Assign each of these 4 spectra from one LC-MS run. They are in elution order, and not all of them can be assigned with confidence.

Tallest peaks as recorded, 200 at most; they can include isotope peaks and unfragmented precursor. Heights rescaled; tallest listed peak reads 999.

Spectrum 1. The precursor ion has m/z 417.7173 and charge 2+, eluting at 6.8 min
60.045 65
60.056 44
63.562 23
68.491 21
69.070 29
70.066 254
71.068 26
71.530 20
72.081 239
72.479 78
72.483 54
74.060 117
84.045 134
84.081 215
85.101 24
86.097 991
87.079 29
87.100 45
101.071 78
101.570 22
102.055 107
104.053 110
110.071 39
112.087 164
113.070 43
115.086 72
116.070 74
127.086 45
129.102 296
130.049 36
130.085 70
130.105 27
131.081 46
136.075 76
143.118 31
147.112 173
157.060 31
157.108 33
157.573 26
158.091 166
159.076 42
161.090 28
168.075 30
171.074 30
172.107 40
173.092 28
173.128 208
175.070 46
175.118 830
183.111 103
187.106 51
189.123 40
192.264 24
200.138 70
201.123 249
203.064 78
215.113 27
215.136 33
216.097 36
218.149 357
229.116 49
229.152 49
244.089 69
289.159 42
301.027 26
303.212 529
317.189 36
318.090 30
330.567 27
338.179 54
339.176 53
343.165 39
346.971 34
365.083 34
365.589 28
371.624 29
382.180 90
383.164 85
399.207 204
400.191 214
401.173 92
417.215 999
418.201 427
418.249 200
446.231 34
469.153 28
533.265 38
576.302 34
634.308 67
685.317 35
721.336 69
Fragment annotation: y(1) +R 175.118; y(3) +AA 317.189; y(4) +E 446.231; y(5) +S 533.265; y(6) +T 634.308; y(7) +S 721.336; b(2) +IS 201.123; y(1)-H2O 157.108; y(1)-NH3 158.091; b(2)-H2O 183.111; a(2) 173.128; imm S 60.045; imm T 74.060; imm E-H2O 84.045; imm L/I 86.097; imm E 102.055; imm R-NH3 112.087; imm L/I 13C 87.100
Putative peptide: ISTSEAAR
P(correct): 90%
Error: -5.1 ppm

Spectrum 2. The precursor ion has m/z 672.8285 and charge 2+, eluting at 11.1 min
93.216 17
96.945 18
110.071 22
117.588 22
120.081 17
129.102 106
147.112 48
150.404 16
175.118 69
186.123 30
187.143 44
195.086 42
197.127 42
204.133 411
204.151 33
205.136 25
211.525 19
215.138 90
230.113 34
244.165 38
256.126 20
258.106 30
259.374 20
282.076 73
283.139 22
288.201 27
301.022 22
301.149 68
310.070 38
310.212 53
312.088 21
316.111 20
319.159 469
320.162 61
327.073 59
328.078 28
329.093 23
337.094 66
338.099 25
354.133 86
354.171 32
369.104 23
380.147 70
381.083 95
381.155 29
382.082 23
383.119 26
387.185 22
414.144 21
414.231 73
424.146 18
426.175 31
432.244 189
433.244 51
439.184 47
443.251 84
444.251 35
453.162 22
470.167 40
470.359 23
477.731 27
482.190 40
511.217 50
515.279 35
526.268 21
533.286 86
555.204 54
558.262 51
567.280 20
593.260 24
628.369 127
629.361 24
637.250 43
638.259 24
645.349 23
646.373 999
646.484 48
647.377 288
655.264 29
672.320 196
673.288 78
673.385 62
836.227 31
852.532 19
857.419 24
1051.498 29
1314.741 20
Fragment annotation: no ion series assigned
Putative peptide: unknown

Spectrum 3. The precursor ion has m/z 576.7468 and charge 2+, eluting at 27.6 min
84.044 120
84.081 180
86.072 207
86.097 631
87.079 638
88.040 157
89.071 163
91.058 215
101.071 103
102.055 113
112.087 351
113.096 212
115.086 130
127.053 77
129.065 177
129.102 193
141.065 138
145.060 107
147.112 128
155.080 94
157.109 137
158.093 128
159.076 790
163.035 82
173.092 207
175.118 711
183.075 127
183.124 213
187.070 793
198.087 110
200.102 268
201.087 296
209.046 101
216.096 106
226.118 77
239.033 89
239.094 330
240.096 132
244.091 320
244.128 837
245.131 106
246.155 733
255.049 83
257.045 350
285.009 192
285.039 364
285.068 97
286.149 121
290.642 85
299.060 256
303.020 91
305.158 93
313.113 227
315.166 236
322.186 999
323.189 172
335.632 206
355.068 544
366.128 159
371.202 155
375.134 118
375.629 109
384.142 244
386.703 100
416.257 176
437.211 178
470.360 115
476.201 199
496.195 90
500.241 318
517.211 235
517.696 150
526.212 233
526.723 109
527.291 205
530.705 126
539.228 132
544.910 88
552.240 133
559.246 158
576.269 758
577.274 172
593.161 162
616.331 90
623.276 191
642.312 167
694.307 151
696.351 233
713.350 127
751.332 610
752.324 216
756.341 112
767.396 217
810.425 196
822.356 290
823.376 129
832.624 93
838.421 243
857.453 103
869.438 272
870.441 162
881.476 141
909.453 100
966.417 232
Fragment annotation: y(1) +R 175.118; y(2) +F 322.186; y(3) +D 437.211; y(4) +D 552.240; y(5) +A 623.276; y(6) +A 694.307; y(7) +G 751.332; y(10) +GSA 966.417; b(2) +DA 187.070; b(3) +G 244.091; y(1)-H2O 157.109; y(1)-NH3 158.093; y(2)-NH3 305.158; b(4)-H2O 313.113; a(1) 88.040; a(2) 159.076; a(3) 216.096; AGA internal 200.102; imm R-NH3 112.087; y(2) 13C 323.189
Putative peptide: DAGSAGAADDFR
P(correct): 99%
Error: -4.6 ppm

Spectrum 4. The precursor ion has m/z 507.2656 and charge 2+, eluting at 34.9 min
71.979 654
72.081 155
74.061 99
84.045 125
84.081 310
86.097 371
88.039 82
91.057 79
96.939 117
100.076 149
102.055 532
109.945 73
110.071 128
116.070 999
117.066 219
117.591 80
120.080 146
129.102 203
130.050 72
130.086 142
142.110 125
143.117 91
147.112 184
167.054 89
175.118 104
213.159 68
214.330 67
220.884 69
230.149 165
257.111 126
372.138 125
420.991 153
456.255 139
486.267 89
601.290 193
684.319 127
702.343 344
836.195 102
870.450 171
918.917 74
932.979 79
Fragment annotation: y(1) +P 116.070; b(4) 486.267; b(5) +D 601.290; b(6) +T 702.343; b(6)-H2O 684.319; a(1) 74.061; imm V 72.081; imm L/I 86.097; imm D 88.039
Putative peptide: TRLDDTPVP
P(correct): 70%

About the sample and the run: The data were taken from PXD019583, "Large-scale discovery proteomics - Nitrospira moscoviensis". The sample is from Nitrospira moscoviensis. Proteins were digested with trypsin. Spectrometer: Q Exactive.